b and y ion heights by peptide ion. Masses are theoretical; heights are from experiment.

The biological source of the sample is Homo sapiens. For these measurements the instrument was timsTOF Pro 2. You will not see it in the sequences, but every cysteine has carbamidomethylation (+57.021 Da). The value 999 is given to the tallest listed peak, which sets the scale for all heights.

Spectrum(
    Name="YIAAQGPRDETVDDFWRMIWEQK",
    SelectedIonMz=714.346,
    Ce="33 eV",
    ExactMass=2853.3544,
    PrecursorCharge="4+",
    mz=[275.171,277.155,348.192,404.214,588.803,590.293,604.309,662.337,703.377,719.850,834.418,941.943,972.490,990.519,1010.979,1218.574],
    intensity=[718,546,464,673,298,684,331,795,414,999,232,464,370,475,552,508],
    label=["y2","b2","b3","y3","y8++","y4","b6","y9++","y5","y10++","y6","y14++","b9","y7","b17++","y19++"]
)

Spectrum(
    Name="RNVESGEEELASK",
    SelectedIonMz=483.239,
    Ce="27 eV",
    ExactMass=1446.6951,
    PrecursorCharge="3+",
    mz=[234.145,271.151,305.182,370.220,418.266,475.227,499.262,547.309,586.294,643.316,676.351,772.358,805.394,862.415,901.401,949.447,1030.444,1214.565],
    intensity=[294,298,452,253,999,305,411,347,411,366,249,468,422,275,177,373,611,151],
    label=["y2","b2","y3","b3","y4","y9++","b4","y5","b5","b6","y6","b7","y7","y8","b8","y9","b9","b11"]
)

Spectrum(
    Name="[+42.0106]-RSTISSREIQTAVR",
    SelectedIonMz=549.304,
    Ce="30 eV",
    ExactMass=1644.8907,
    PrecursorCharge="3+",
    mz=[199.119,345.224,446.272,480.249,486.783,536.791,574.331,587.315,630.357,651.344,674.347,686.863,687.415,724.397,736.397,816.457,830.448],
    intensity=[939,327,811,551,654,860,502,502,666,715,642,406,636,551,926,999,454],
    label=["b1","y3","y4","b8++","y8++","b9++","y5","b5","y11++","b11++","b6","b12++","y6","y13++","b13++","y7","b7"]
)

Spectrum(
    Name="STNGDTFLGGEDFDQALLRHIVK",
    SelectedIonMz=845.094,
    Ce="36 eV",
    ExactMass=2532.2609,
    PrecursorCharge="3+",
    mz=[303.130,360.151,475.178,539.348,576.226,723.294,765.509,820.941,836.378,849.452,893.400,905.994,979.528,1030.052,1077.689,1087.566,1088.009,1116.076,1173.098],
    intensity=[414,626,469,166,494,474,217,949,379,762,404,999,379,651,303,484,545,272,363],
    label=["b3","b4","b5","y9++","b6","b7","y6","y14++","b8","y15++","b9","y16++","y17++","y18++","y9","y19++","b20++","y20++","y21++"]
)

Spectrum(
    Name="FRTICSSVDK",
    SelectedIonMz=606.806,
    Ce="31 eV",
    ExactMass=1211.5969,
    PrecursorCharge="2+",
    mz=[262.140,304.177,361.208,405.224,448.240,678.339,695.303,765.371,808.387,852.403,909.435,951.472,1066.499],
    intensity=[619,607,879,645,816,449,316,525,379,360,999,860,512],
    label=["y2","b2","y3","b3","y4","b5","y6","b6","y7","b7","y8","b8","b9"]
)

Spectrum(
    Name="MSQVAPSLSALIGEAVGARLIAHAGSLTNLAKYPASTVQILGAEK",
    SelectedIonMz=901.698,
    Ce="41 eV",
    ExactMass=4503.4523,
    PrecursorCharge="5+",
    mz=[219.080,347.138,429.258,446.207,517.244,517.298,607.343,614.297,688.875,758.441,814.413,952.528,958.557,972.482,1033.077,1045.589,1081.097,1213.679,1220.663,1376.742,1455.751],
    intensity=[627,397,251,999,615,430,501,360,401,435,309,368,268,242,389,184,46,192,238,205,50],
    label=["b2","b3","y8++","b4","b5","y5","y12++","b6","y13++","y7","b8","y18++","y9","b10","b21++","y10","y21++","y12","y24++","y13","b15"]
)

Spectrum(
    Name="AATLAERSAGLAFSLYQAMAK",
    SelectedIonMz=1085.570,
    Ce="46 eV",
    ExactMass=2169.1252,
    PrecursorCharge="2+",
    mz=[357.213,557.293,824.433,911.466,1622.854],
    intensity=[823,579,999,730,562],
    label=["b4","b6","y7","y8","b16"]
)